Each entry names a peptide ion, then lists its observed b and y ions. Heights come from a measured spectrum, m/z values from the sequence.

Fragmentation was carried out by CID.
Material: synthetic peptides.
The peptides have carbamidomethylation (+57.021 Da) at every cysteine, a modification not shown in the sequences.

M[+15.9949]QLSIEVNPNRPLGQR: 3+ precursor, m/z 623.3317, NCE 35
175.119/1 [y1]
237.145/1 [y4 2+]
276.101/10 [b2]
303.178/1 [y2]
360.199/1 [y3]
363.722/1 [y6 2+]
389.185/14 [b3]
420.744/1 [y7 2+]
469.270/7 [y8 2+]
473.283/1 [y4]
476.217/3 [b4]
526.291/10 [y9 2+]
570.336/4 [y5]
589.301/2 [b5]
640.347/28 [y11 2+]
696.889/25 [y12 2+]
698.356/7 [b12 2+]
718.344/2 [b6]
726.437/3 [y6]
740.405/100 [y13 2+]
754.898/2 [b13 2+]
783.409/1 [b14 2+]
796.947/87 [y14 2+]
817.412/2 [b7]
840.480/1 [y7]
847.438/2 [b15 2+]
860.976/4 [y15 2+]
931.455/1 [b8]
937.533/1 [y8]
1028.508/1 [b9]
1051.576/1 [y9]
1142.551/1 [b10]
1150.644/1 [y10]
1508.789/1 [b13]
1592.887/1 [y14]

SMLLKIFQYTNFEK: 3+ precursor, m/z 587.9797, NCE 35
212.116/1 [y3 2+]
219.080/7 [b2]
269.137/1 [y4 2+]
276.155/1 [y2]
287.175/1 [b5 2+]
319.661/1 [y5 2+]
332.164/3 [b3]
401.193/2 [y6 2+]
417.251/1 [b7 2+]
423.224/1 [y3]
445.248/1 [b4]
465.222/1 [y7 2+]
481.281/1 [b8 2+]
537.267/1 [y4]
538.756/1 [y8 2+]
562.812/1 [b9 2+]
573.343/1 [b5]
595.298/1 [y9 2+]
613.336/1 [b10 2+]
638.314/3 [y5]
659.346/5 [y10 2+]
670.358/1 [b11 2+]
686.427/1 [b6]
715.888/20 [y11 2+]
772.430/100 [y12 2+]
801.378/5 [y6]
808.413/1 [b13 2+]
833.495/2 [b7]
837.950/1 [y13 2+]
929.436/1 [y7]
961.554/1 [b8]
1076.505/1 [y8]
1124.617/1 [b9]
1189.589/1 [y9]
1225.665/1 [b10]
1317.684/1 [y10]
1339.708/1 [b11]

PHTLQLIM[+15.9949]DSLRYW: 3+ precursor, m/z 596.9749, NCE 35
205.097/7 [y1]
225.129/1 [b4 2+]
235.119/2 [b2]
262.634/1 [y3 2+]
289.158/1 [b5 2+]
319.176/1 [y4 2+]
336.167/1 [b3]
345.700/13 [b6 2+]
362.692/2 [y5 2+]
368.160/18 [y2]
402.242/23 [b7 2+]
420.206/3 [y6 2+]
449.251/2 [b4]
475.760/23 [b8 2+]
493.724/47 [y7 2+]
524.262/21 [y3]
533.273/20 [b9 2+]
550.266/19 [y8 2+]
576.790/46 [b10 2+]
577.309/46 [b5]
606.808/6 [y9 2+]
633.332/7 [b11 2+]
637.346/21 [y4]
670.837/4 [y10 2+]
690.393/53 [b6]
711.382/38 [b12 2+]
724.378/14 [y5]
727.379/1 [y11 2+]
777.903/2 [y12 2+]
792.914/100 [b13 2+]
803.477/27 [b7]
839.405/43 [y6]
846.432/1 [y13 2+]
950.513/2 [b8]
986.440/51 [y7]
1065.540/1 [b9]
1099.524/2 [y8]
1152.572/1 [b10]
1212.608/1 [y9]
1265.656/1 [b11]
1421.757/1 [b12]

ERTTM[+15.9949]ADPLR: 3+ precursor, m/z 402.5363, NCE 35
175.119/2 [y1]
193.132/14 [y3 2+]
194.103/1 [b3 2+]
250.645/6 [y4 2+]
286.151/7 [b2]
286.164/7 [y5 2+]
288.203/3 [y2]
318.145/9 [b5 2+]
353.663/7 [b6 2+]
359.681/7 [y6 2+]
385.256/100 [y3]
387.199/4 [b3]
410.205/1 [y7 2+]
411.177/8 [b7 2+]
459.703/1 [b8 2+]
460.729/1 [y8 2+]
488.246/3 [b4]
500.283/22 [y4]
516.245/1 [b9 2+]
538.779/3 [y9 2+]
571.320/26 [y5]
635.282/3 [b5]
706.319/1 [b6]
718.355/1 [y6]
819.403/1 [y7]
821.346/2 [b7]
920.451/1 [y8]